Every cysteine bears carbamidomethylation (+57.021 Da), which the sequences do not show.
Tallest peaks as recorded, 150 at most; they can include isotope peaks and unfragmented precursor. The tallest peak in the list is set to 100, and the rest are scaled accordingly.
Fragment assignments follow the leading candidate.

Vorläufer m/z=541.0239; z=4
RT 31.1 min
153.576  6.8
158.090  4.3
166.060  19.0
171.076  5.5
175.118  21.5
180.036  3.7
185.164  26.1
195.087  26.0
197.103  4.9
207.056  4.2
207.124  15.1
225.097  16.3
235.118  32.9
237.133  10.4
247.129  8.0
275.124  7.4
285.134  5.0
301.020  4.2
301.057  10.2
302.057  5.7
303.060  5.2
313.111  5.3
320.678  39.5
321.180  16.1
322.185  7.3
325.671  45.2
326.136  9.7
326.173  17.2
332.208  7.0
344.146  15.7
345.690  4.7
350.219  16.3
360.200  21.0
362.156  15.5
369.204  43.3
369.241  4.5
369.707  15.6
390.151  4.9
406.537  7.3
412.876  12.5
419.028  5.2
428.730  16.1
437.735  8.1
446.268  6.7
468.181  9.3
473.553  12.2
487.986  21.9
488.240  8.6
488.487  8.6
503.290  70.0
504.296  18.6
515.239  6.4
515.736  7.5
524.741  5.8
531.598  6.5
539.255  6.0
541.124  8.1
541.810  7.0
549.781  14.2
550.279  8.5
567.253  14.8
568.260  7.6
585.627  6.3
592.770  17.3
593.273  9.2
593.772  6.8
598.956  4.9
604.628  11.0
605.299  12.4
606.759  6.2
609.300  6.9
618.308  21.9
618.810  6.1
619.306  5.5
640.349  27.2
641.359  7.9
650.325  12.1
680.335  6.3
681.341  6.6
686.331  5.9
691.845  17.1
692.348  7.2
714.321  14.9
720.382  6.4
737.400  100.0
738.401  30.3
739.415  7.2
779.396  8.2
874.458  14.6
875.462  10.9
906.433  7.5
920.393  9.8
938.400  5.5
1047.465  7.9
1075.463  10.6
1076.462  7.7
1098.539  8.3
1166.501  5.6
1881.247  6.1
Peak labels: 737.40 y7; 503.29 y5; 369.20 y7++; 320.68 y6++; 235.12 internal-HP; 738.40 y7 iso1; 640.35 y6; 185.16 a2; 195.09 internal-HG; 618.31 y11++; 487.99 y18++++; 175.12 y1; 360.20 y7-H2O++; 504.30 y5 iso1; 691.85 y12++; 350.22 b3; 225.10 internal-HS; 428.73 y8-H2O++; 321.18 y6++ iso1; 344.15 internal-HSH-H2O; 369.71 y7++ iso1; 362.16 internal-HSH; 207.12 internal-HP-CO; 874.46 y8; 549.78 y10++; 604.63 y17+++; 875.46 y8 iso1; 237.13 internal-VH; 488.49 y18++++ iso2; 488.24 y18++++ iso1; 550.28 y10++ iso1; 1098.54 y10; 779.40 b8; 437.74 y8++; 247.13 internal-HH-CO; 906.43 y17++; 275.12 internal-HH; 692.35 y12++ iso1; 332.21 b3-H2O; 609.30 y11-H2O++; 446.27 y4; 720.38 y7-NH3; 680.34 b7; 585.63 y16+++; 618.81 y11++ iso1; 619.31 y11++ iso2; 285.13 internal-FH; 197.10 internal-HS-CO; 158.09 y1-NH3
Proposed peptide: LVHGGSEVFHSHHPHGGTIR - almost certain, 99%
Chemical formula: C95H141N33O26
Error: -2.8 ppm
Share of listed intensity explained: 66%
Organism: Nitrospira moscoviensis
Residues the ladder does not order: L1-V2, G5-E7, S11-H12, G17-I19

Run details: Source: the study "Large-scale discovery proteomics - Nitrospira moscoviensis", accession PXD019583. Sample organism: Nitrospira moscoviensis. The sample: run type: fraction series; strain: M-1; genome: NZ_CP011801.1; material: cells; medium: NOB mineral salts medium with nitrite; setting: membrane bioreactor, steady state; extract: soluble protein fraction, high pH reversed-phase fractionated; fraction: high pH fraction 6. The enzyme used for digestion was trypsin. The data come from Q Exactive.